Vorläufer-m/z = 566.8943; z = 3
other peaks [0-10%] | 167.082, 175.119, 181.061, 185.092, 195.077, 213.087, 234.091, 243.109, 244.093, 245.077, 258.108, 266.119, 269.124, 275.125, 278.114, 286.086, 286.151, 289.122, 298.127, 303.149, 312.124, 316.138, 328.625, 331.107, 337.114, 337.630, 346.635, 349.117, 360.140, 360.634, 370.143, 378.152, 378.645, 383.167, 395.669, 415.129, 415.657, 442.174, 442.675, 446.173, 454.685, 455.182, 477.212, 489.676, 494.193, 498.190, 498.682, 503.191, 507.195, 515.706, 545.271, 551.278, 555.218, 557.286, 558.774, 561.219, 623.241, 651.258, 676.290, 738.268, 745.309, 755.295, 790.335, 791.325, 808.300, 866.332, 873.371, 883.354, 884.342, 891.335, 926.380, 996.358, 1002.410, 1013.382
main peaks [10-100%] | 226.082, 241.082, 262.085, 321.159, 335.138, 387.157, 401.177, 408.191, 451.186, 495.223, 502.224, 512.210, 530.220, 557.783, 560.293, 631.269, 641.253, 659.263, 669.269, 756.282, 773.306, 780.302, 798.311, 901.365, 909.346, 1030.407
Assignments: y5 = 669.269 | y5²⁺ = 335.138 | y6 = 798.311 | b2 = 286.151 | b3 = 401.177 | b4 = 530.220 | b5 = 659.263 | b6 = 773.306 | b6²⁺ = 387.157 | b7 = 901.365 | b7²⁺ = 451.186 | b8 = 1030.407 | b8²⁺ = 515.706 | y5-H2O = 651.258 | y6-H2O = 780.302 | y7-NH3 = 909.346 | y7-H2O²⁺ = 454.685 | b2-NH3 = 269.124 | b3-H2O = 383.167 | b4-H2O = 512.210 | b5-H2O = 641.253 | b6-H2O = 755.295 | b6-NH3 = 756.282 | b6-H2O²⁺ = 378.152 | b6-NH3²⁺ = 378.645 | b7-H2O = 883.354 | b7-NH3 = 884.342 | b7-NH3²⁺ = 442.675 | b8-NH3 = 1013.382 | b8-NH3²⁺ = 507.195 | a4 = 502.224 | a5 = 631.269 | a6 = 745.309 | a7 = 873.371 | a8 = 1002.410 | p-NH3³⁺ = 561.219 | int EN-H2O = 226.082 | int NQ = 243.109 | int EN = 244.093 | int DE = 245.077 | int QE = 258.108 | int QEM[+57.0215] = 446.173
Candidate sequences: {"ERDEENQEM[+57.0215]SSC[+57.0215]K": 0.65, "ERDEENQEMSSC[+57.0215]K[+57.0215]": 0.05}
Measured neutral mass: 1697.661 Da

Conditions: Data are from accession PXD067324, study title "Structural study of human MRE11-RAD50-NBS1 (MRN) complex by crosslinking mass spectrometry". Species of origin: Homo sapiens. Experimental condition: material: purified recombinant MRN complex with ATM and DNA; strain: Expi293F (expression host); treatment: BS3 crosslinking with 80 bp dsDNA, ATP and ATM; extract: in-gel trypsin digest. The protein sample was treated with trypsin for digestion. Spectra were acquired on Orbitrap Exploris 480. Where isotope peaks gave a fragment's charge, it was converted to its singly charged m/z.